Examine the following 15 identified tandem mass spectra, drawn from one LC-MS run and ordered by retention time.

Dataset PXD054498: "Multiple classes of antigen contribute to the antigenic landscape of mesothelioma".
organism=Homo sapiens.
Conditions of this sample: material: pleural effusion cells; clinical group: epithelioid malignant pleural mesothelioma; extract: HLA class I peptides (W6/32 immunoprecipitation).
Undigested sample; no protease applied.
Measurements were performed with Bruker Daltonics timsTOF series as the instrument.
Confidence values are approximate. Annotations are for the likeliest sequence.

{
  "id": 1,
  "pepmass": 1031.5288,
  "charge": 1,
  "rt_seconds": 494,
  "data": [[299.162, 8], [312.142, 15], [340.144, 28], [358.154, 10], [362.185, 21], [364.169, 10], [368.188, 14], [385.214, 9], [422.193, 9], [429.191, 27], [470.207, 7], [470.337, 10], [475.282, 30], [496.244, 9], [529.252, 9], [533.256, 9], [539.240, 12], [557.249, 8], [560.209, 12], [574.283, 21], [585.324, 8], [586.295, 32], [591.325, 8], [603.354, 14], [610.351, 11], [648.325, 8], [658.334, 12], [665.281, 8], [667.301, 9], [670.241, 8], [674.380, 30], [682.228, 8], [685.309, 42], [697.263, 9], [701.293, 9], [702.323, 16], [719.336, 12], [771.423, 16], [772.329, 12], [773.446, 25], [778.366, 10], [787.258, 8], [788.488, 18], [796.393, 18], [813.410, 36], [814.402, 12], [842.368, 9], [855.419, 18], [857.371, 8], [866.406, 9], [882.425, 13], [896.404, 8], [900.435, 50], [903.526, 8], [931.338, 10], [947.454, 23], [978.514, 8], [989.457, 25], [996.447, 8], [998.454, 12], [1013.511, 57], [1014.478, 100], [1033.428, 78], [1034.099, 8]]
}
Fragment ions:
475.282 → y4
603.354 → y5 +Q
674.380 → y6 +A
773.446 → y7 +V
358.154 → b3 +EEV
429.191 → b4 +A
557.249 → b5 +Q
685.309 → b6 +Q
813.410 → b7 +K
900.435 → b8 +S
585.324 → y5-18
539.240 → b5-18
667.301 → b6-18
796.393 → b7-17
882.425 → b8-18
529.252 → a5
1013.511 → precursor-18
1014.478 → precursor-17
385.214 → int QQK
814.402 → b7 iso1
Matches:
* EEVAQQKSL: almost certain

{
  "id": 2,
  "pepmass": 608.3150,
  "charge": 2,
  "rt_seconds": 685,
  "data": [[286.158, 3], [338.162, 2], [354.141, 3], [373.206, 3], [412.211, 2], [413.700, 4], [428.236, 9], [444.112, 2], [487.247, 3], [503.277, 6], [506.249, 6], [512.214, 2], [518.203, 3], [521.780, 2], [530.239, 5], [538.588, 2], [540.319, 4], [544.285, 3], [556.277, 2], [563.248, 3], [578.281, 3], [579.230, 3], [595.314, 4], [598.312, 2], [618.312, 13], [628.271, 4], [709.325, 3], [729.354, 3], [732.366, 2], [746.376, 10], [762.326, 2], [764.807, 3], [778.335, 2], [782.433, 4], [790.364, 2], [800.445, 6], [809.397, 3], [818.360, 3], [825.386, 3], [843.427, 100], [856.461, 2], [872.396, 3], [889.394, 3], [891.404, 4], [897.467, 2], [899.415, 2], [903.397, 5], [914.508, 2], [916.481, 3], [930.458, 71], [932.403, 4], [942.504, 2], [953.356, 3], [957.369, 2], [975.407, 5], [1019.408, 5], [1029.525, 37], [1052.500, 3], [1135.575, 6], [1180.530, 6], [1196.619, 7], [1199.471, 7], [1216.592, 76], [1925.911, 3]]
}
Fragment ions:
618.312 → y5
746.376 → y6 +Q
843.427 → y7 +P
930.458 → y8 +S
1029.525 → y9 +V
373.206 → b4
598.312 → b6 +PQ
729.354 → y6-17
413.700 → y7-17^2+
412.211 → int VSPQ
Matches:
* SVVSPQDTVQR: almost certain

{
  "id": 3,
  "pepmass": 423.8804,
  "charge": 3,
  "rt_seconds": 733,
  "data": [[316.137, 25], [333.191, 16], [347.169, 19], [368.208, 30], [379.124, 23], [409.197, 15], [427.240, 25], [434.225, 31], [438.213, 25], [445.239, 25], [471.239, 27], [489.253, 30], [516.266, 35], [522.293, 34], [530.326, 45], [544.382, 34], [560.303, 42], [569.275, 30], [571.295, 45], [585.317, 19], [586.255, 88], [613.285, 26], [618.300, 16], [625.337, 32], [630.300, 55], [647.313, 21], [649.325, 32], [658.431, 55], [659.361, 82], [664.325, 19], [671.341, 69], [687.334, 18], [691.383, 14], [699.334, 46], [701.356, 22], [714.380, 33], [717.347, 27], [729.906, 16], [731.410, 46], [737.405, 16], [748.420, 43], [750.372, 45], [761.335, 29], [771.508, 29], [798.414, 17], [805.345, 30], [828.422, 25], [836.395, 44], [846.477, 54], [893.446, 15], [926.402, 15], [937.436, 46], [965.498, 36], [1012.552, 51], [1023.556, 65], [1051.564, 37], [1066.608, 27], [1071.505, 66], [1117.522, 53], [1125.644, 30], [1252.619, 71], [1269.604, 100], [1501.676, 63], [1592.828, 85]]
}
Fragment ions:
333.191 → y2 +KW
434.225 → y3 +T
571.295 → y4 +H
798.414 → y6 +NL
586.255 → b5
699.334 → b6 +L
836.395 → b7 +H
937.436 → b8 +T
569.275 → y9-17^2+
671.341 → a6
Matches:
* DEARNLHTKW: almost certain

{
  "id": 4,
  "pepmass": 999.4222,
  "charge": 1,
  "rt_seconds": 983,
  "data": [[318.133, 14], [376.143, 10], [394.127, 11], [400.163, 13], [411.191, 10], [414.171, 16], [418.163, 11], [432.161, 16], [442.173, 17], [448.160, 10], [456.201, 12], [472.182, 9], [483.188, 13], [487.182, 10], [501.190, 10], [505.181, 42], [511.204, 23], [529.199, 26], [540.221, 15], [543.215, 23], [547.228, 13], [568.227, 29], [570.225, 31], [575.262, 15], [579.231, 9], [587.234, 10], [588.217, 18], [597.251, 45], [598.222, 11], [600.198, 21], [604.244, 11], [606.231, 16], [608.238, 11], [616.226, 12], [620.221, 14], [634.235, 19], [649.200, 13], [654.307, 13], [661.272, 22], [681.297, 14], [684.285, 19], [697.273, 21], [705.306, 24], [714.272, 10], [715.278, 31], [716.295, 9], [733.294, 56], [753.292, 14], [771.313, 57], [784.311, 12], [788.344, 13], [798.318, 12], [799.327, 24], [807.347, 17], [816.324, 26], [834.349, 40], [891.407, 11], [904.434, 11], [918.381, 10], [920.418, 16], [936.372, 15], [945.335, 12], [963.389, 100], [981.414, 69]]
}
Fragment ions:
540.221 → y5
597.251 → y6 +G
684.285 → y7 +S
771.313 → y8 +S
547.228 → b6
604.244 → b7 +G
733.294 → b8 +E
834.349 → b9 +T
579.231 → y6-18
753.292 → y8-18
715.278 → b8-18
816.324 → b9-18
705.306 → a8
981.414 → precursor-18
Matches:
* EVSSGSGETF: almost certain

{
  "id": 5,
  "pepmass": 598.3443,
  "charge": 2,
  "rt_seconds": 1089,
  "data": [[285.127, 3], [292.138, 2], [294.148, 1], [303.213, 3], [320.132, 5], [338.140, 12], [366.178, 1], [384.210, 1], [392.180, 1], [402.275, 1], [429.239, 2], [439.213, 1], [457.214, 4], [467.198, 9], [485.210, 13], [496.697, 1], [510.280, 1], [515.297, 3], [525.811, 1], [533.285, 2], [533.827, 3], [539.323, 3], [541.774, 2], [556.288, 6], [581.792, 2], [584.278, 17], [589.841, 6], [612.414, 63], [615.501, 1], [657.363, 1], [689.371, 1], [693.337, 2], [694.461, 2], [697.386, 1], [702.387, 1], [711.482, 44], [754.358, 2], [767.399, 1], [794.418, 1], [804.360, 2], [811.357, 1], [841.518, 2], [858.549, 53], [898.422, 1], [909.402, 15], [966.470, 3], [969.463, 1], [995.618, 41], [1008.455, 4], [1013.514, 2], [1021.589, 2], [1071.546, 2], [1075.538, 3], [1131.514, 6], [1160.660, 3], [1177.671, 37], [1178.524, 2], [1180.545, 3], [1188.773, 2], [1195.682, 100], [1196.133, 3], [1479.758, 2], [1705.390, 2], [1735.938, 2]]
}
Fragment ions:
303.213 → y2 +KR
402.275 → y3 +V
612.414 → y5 +PL
711.482 → y6 +V
858.549 → y7 +F
995.618 → y8 +H
533.827 → y9^2+ +A
338.140 → b3 +EAH
485.210 → b4 +F
584.278 → b5 +V
794.418 → b7 +PL
1021.589 → b9 +VK
694.461 → y6-17
841.518 → y7-17
320.132 → b3-18
467.198 → b4-18
457.214 → a4
556.288 → a5
589.841 → precursor-17^2+
1195.682 → precursor
285.127 → int HF
Matches:
* EAHFVPLVKR: almost certain

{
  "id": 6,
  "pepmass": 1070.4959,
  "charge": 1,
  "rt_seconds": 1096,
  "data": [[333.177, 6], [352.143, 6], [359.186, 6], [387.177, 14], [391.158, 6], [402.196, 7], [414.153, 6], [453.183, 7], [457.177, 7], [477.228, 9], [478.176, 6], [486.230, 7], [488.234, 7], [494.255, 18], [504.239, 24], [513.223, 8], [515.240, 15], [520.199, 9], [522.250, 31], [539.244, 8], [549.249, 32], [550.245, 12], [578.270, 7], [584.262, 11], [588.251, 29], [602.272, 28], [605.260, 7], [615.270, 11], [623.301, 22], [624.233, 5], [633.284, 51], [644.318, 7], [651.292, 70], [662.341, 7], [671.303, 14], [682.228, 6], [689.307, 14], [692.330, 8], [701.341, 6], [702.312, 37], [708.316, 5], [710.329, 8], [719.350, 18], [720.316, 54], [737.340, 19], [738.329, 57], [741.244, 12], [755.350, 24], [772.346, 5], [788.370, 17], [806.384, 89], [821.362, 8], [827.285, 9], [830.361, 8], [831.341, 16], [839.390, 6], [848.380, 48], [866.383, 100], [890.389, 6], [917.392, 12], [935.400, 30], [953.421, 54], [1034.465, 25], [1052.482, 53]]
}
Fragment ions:
333.177 → y3 +QSV
549.249 → y5 +ES
662.341 → y6 +L
719.350 → y7 +G
806.384 → y8 +S
352.143 → b3 +TYS
522.250 → b5 +GL
651.292 → b6 +E
738.329 → b7 +S
866.383 → b8 +Q
953.421 → b9 +S
402.196 → y4-18
644.318 → y6-18
701.341 → y7-18
702.312 → y7-17
788.370 → y8-18
504.239 → b5-18
633.284 → b6-18
720.316 → b7-18
848.380 → b8-18
935.400 → b9-18
494.255 → a5
623.301 → a6
710.329 → a7
1052.482 → precursor-18
550.245 → y5 iso1
Matches:
* TYSGLESQSV: almost certain

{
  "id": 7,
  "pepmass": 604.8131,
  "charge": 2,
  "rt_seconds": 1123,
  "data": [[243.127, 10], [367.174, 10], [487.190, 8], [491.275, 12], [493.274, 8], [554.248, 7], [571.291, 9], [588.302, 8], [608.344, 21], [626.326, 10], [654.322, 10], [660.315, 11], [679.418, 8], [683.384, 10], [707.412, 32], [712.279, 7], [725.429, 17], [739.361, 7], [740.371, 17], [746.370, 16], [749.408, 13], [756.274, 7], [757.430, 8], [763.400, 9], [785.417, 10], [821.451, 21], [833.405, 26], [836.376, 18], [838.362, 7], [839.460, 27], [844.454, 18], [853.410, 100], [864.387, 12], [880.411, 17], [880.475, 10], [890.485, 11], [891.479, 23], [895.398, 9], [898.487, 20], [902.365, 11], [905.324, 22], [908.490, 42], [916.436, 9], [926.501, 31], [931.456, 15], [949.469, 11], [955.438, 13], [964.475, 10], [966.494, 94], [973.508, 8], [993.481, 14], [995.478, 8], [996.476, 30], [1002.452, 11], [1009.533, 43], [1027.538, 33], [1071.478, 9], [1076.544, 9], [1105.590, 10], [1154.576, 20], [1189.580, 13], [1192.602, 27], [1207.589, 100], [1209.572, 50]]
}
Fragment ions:
739.361 → y6
853.410 → y7 +N
966.494 → y8 +I
243.127 → b2 +EL
725.429 → b6
839.460 → b7 +N
926.501 → b8 +S
1027.538 → b9 +T
836.376 → y7-17
949.469 → y8-17
608.344 → b5-18
707.412 → b6-18
821.451 → b7-18
908.490 → b8-18
1009.533 → b9-18
Matches:
* ELINRVNSTY: almost certain

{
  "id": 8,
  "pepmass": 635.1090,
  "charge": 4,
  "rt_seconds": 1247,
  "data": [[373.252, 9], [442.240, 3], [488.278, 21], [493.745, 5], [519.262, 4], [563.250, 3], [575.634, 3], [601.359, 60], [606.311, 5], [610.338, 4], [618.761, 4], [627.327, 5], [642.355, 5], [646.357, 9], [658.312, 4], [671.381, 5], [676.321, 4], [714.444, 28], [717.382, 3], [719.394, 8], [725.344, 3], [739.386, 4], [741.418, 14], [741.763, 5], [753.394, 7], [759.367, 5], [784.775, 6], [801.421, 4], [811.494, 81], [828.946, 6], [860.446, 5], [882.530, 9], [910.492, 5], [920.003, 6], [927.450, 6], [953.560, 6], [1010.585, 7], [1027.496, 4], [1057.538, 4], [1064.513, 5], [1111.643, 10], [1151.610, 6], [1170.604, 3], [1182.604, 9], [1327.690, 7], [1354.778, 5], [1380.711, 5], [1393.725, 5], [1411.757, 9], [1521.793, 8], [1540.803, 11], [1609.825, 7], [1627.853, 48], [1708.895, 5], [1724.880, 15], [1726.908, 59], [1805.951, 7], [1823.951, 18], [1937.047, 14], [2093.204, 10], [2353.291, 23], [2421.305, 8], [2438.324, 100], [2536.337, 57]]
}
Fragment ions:
373.252 → y3 +VVR
488.278 → y4 +D
601.359 → y5 +I
714.444 → y6 +I
811.494 → y7 +P
882.530 → y8 +A
953.560 → y9 +A
1010.585 → y10 +G
1111.643 → y11 +T
2438.324 → y23
610.338 → y23^4+
1726.908 → b17
1823.951 → b18 +P
1937.047 → b19 +I
646.357 → b19^3+
2421.305 → y23-17
1708.895 → b17-18
1805.951 → b18-18
Matches:
* VSEQTRVNAAKNKTGAAPIIDVVR: highly likely

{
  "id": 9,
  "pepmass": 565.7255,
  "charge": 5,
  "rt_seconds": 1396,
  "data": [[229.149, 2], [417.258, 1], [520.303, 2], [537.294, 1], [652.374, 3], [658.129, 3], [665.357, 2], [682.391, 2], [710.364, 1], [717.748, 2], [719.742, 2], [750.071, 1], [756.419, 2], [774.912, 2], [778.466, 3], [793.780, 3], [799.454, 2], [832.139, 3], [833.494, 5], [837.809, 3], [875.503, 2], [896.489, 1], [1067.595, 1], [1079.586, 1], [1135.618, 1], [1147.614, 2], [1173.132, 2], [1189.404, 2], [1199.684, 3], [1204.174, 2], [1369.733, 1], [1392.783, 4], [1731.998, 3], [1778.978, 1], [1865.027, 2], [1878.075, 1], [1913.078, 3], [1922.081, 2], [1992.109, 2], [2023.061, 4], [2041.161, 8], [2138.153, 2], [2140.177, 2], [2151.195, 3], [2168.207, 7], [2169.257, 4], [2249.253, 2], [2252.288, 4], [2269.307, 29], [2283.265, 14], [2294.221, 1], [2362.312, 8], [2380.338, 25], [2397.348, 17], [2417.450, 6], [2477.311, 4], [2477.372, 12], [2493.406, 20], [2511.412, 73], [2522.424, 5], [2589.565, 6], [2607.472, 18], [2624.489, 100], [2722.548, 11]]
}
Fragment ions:
229.149 → y2 +PL
520.303 → y4 +YK
833.494 → y7 +GKK
417.258 → y7^2+
778.466 → y12^2+
2168.207 → y17
2269.307 → y18 +T
2397.348 → y19 +Q
2511.412 → y20 +N
837.809 → y20^3+
2624.489 → y21 +I
875.503 → y21^3+
1992.109 → b16
2151.195 → y17-17
2252.288 → y18-17
2380.338 → y19-17
2493.406 → y20-18
2607.472 → y21-17
896.489 → b8-17
Matches:
* TVINQTQKENLRKFYKGKKYKPL: highly likely

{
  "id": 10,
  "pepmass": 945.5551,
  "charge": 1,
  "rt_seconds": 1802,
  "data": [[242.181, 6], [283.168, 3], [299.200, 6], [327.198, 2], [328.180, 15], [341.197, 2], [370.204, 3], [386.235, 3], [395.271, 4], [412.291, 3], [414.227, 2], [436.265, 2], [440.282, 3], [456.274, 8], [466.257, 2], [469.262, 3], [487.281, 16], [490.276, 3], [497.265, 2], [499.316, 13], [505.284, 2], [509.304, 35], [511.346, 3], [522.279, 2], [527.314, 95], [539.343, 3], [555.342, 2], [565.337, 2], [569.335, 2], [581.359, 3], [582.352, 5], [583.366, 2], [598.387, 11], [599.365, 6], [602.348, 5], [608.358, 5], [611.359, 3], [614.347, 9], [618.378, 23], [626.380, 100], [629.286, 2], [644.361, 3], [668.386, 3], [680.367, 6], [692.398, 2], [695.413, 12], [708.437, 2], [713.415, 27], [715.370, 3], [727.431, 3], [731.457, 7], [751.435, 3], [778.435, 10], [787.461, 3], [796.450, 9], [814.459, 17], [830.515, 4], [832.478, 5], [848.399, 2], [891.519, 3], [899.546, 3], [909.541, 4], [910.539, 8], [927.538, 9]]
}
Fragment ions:
490.276 → y5
618.378 → y6 +K
731.457 → y7 +I
830.515 → y8 +V
328.180 → b3 +DVI
456.274 → b4 +K
527.314 → b5 +A
626.380 → b6 +V
713.415 → b7 +S
814.459 → b8 +T
509.304 → b5-18
608.358 → b6-18
695.413 → b7-18
796.450 → b8-18
499.316 → a5
598.387 → a6
927.538 → precursor-18
242.181 → int IK
299.200 → int KAV
386.235 → int KAVS
412.291 → int VIKA
Matches:
* DVIKAVSTI: almost certain

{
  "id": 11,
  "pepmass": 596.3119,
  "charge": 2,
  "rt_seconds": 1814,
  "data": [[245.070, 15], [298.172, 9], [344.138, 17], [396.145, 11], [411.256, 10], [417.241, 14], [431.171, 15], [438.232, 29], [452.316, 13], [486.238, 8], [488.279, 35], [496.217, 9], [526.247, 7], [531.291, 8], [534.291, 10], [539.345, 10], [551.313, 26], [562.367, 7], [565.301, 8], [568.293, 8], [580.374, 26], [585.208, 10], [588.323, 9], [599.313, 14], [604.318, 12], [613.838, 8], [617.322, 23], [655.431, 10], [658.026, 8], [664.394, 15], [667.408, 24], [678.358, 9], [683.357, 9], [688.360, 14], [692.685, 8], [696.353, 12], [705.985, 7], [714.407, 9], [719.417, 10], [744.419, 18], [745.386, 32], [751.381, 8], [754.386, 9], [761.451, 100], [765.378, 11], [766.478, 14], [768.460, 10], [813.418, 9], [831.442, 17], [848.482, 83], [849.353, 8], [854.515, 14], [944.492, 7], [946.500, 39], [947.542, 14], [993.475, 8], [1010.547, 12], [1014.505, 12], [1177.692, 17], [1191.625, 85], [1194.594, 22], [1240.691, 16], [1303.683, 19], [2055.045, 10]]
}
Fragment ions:
438.232 → y3 +KQY
551.313 → y4 +L
664.394 → y5 +L
761.451 → y6 +P
848.482 → y7 +S
947.542 → y8 +V
245.070 → b2 +DE
344.138 → b3 +V
431.171 → b4 +S
754.386 → b7 +PLL
1010.547 → b9 +KQ
534.291 → y4-17
744.419 → y6-17
831.442 → y7-17
993.475 → b9-17
1191.625 → precursor
298.172 → int SPL
411.256 → int SPLL
452.316 → int PLLK
580.374 → int PLLKQ
Matches:
* DEVSPLLKQY: almost certain

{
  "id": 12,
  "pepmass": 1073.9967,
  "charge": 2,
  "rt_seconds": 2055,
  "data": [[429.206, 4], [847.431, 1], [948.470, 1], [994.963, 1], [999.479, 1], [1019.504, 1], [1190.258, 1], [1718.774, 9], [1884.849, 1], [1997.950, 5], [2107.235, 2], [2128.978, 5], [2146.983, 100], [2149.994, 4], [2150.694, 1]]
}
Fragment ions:
847.431 → y7
948.470 → y8 +T
1019.504 → y9 +A
1718.774 → y15
994.963 → y19^2+
429.206 → b6
1884.849 → b19
1997.950 → b20 +I
999.479 → b20^2+
2146.983 → precursor
Matches:
* ASGGGVPTDEEQATGLEREIM: highly likely

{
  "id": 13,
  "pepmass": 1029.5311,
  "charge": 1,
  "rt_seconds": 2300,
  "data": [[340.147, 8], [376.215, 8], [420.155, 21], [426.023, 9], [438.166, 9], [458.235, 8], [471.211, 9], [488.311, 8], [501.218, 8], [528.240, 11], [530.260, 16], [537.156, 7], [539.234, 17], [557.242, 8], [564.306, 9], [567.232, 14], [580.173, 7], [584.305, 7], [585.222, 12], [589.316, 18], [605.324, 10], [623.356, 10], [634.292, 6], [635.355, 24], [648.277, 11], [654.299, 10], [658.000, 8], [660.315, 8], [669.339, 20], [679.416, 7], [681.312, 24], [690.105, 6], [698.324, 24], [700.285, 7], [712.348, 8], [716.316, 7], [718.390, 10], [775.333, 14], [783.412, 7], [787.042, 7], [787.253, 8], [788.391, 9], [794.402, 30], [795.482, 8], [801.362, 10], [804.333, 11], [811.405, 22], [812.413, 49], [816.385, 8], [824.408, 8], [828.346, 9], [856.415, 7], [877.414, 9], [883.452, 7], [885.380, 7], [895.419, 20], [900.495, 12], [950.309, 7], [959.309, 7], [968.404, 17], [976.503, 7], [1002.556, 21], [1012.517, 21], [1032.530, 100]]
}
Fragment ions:
900.495 → y8
438.166 → b4
585.222 → b5 +F
698.324 → b6 +L
811.405 → b7 +I
883.452 → y8-17
420.155 → b4-18
567.232 → b5-18
681.312 → b6-17
794.402 → b7-17
895.419 → b8-17
557.242 → a5
783.412 → a7
1012.517 → precursor-17
Matches:
* EHGNFLITV: almost certain

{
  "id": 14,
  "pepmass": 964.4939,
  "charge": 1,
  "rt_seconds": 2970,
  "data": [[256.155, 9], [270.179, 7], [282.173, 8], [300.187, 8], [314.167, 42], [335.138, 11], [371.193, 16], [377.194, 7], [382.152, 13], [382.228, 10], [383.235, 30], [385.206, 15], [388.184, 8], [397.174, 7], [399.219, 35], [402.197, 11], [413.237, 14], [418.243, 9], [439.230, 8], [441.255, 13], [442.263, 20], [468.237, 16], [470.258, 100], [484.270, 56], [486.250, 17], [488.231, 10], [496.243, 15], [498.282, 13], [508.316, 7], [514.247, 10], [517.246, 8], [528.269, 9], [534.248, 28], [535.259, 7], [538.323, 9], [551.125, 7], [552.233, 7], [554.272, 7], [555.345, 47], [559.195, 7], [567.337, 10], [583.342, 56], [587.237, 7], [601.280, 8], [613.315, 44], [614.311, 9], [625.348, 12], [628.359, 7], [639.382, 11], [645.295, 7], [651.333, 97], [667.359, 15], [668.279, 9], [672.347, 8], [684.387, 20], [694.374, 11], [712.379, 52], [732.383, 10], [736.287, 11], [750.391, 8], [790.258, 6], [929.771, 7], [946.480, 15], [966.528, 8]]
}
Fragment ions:
382.152 → y3 +ESF
651.333 → y6 +VGL
750.391 → y7 +V
314.167 → b3 +DVV
413.237 → b4 +V
470.258 → b5 +G
583.342 → b6 +L
712.379 → b7 +E
534.248 → y5-18
732.383 → y7-18
694.374 → b7-18
442.263 → a5
555.345 → a6
684.387 → a7
946.480 → precursor-18
270.179 → int VGL
399.219 → int VGLE
535.259 → y5-18 iso1
Matches:
* DVVVGLESF: almost certain

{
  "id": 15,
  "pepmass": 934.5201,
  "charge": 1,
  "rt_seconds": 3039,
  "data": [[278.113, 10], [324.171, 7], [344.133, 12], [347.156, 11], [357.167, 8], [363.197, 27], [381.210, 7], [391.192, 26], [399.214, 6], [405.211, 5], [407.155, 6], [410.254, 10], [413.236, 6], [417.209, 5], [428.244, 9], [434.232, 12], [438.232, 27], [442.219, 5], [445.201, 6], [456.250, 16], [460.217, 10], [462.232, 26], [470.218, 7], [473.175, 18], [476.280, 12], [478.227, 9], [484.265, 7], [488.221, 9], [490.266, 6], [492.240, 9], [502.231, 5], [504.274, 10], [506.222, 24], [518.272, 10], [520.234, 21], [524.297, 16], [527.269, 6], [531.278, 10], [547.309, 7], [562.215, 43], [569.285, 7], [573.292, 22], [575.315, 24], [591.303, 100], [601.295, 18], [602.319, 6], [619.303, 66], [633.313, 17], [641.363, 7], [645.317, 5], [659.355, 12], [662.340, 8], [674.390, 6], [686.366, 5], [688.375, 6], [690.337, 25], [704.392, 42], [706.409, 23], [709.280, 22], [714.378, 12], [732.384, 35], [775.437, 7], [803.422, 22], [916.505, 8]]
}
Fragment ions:
706.409 → y7
399.214 → b4
456.250 → b5 +G
619.303 → b6 +Y
732.384 → b7 +L
803.422 → b8 +A
381.210 → b4-18
438.232 → b5-18
601.295 → b6-18
714.378 → b7-18
428.244 → a5
591.303 → a6
704.392 → a7
775.437 → a8
916.505 → precursor-18
278.113 → int GGY
391.192 → int IGGY
405.211 → int GYLA
Matches:
* EVIGGYLAL: almost certain